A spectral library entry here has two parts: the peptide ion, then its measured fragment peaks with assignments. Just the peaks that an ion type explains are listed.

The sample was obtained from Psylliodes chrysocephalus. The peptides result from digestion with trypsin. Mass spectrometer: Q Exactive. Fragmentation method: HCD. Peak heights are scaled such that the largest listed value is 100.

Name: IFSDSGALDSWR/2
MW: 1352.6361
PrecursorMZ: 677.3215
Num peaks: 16
120.081 76 F immonium
159.092 9 W immonium
175.119 12 y1
233.165 93 a2
242.149 7 internal GAL
261.159 38 b2
448.230 22 y3
563.254 12 y4
659.321 6 y5-NH3
747.373 8 y6
804.400 25 y7
891.431 33 y8
1006.459 22 y9
1075.481 5 y10-H2O
1093.490 100 y10
1240.560 17 y11
Conf.: fairly confident